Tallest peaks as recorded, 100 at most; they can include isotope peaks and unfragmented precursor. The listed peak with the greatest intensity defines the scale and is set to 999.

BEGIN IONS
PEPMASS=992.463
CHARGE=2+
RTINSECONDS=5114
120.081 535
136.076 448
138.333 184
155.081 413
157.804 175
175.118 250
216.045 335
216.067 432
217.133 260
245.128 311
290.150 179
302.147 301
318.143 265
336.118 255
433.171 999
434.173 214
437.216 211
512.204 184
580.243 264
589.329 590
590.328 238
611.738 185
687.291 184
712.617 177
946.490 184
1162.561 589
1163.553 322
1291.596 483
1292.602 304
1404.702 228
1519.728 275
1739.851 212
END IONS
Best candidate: FPGYDIESEELDAETLR
Posterior probability: 0.99
Explained intensity: 73%
Bond coverage: 9 of 16
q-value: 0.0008
Organism: Aspergillus fumigatus
Precursor neutral mass: 1982.911 Da
Interpreted peaks:
120.081	imm. F
136.076	imm. Y
155.081	internal-PG
175.118	y1
217.133	a2
245.128	b2
302.147	b3
318.143	internal-PGY
336.118	internal-GYD
433.171	internal-PGYD
434.173	internal-PGYD isotope
580.243	b5
589.329	y5
590.328	y5 isotope
946.490	y8
1162.561	y10
1291.596	y11
1292.602	y11 isotope
1404.702	y12
1519.728	y13

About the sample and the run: Sample: Aspergillus fumigatus CEA10. The sample: strain: CEA10; extract: SDS buffer extract. Enzyme: trypsin. The data come from Q Exactive HF.